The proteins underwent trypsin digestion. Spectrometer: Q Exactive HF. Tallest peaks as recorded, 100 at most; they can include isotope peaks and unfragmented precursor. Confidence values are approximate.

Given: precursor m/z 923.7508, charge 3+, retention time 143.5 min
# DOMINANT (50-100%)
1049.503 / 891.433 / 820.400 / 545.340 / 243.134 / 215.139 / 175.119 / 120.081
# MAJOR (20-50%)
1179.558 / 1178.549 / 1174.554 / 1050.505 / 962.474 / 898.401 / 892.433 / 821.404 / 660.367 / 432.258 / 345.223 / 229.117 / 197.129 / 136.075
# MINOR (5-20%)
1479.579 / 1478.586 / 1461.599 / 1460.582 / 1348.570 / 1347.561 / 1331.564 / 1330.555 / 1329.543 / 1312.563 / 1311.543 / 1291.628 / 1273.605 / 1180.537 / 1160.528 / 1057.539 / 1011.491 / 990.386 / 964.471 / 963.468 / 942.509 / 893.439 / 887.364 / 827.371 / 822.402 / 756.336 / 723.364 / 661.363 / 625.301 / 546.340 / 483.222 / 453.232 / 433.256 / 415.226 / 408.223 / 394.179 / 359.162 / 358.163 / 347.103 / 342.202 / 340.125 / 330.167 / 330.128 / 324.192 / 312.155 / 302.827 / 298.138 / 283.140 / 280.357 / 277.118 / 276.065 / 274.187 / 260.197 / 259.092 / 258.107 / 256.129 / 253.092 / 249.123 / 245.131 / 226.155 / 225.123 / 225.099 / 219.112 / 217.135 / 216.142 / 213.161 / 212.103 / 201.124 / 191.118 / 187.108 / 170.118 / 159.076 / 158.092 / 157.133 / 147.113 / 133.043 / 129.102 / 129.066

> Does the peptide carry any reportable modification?
Modified: yes (carbamidomethylation on C19).

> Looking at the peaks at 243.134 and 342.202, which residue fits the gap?
Gap: 99.068 | Match: valine (V) | Residue mass: 99.068

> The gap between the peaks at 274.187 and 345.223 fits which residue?
Difference 71.036, in line with alanine (A) (residue mass 71.037).

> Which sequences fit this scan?
EIVEEAYSHDSSMIESAAC[+57.0215]DLSAVR
Reliability: 0.99

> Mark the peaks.
215.14 a2+, 891.43 y8+, 545.34 y5+, 820.40 y7+, 243.13 b2+, 175.12 y1+, 1049.50 y10+, 1178.55 y11+, 892.43 y8+ isotope, 962.47 y9+, 432.26 y4+, 660.37 y6+, 1050.51 y10+ isotope, 821.40 y7+ isotope, 136.08 immonium Y, 229.12 internal VE, 345.22 y3+, 1179.56 y11+ isotope, 546.34 y5+ isotope, 324.19 b3-H2O+, 1347.56 b12+, 259.09 internal EE, 276.07 internal C[+57.0215]D, 216.14 a2+ isotope, 159.08 internal SA, 893.44 y8+ 2nd isotope, 225.12 b2-H2O+, 347.10 internal AC[+57.0215]D, 274.19 y2+, 201.12 internal LS, 213.16 internal IV, 217.14 internal MI-CO, 1291.63 y12+, 358.16 internal VEE, 1348.57 b12+ isotope, 1160.53 y11-H2O+, 330.17 internal IES, 822.40 y7+ 2nd isotope, 245.13 internal MI, 225.10 internal SH, 453.23 b4-H2O+, 342.20 b3+, 253.09 internal HD, 415.23 y4-NH3+, 340.13 internal SHD, 312.16 internal IES-H2O, 133.04 immonium C(cam), 330.13 internal EEA, 158.09 y1-NH3+

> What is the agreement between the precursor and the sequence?
Error in ppm: +1.3 (calculated m/z 923.7496).

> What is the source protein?
Serine acetyltransferase (cysE, B4F141, Proteus mirabilis), residues 65 to 89.